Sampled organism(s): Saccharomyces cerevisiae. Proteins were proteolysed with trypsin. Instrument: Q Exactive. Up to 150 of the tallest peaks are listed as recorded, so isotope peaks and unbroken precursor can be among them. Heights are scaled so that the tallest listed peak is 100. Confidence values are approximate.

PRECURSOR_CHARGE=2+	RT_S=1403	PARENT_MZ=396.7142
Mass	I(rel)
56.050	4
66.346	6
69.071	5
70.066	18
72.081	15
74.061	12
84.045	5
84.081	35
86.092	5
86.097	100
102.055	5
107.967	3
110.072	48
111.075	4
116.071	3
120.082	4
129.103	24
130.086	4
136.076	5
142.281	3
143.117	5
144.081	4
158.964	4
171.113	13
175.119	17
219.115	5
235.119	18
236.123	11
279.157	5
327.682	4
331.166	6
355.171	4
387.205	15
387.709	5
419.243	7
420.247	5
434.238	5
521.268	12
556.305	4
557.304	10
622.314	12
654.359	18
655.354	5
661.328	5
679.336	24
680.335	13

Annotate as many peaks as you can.
y1 +R	175.119
y4 +TAS	434.238
y5 +S	521.268
y6 +T	622.314
y7 +G	679.336
b2 +IG	171.113
y7-H2O	661.328
y7-H2O++	331.166
a2	143.117
Imm-T	74.061
Imm-L/I	86.097
y7 13C	680.335

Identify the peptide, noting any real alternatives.
IGTSTASR
Reliability: 0.99

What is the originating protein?
Transcriptional regulatory protein PHO23 (PHO23, P50947), residues 249 to 256.

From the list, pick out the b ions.
b2.

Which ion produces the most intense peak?
m/z 86.097 is due to Imm-L/I, that is, the immonium ion of leucine or isoleucine.

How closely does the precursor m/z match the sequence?
The error is +0.1 ppm relative to the theoretical m/z of 396.7141.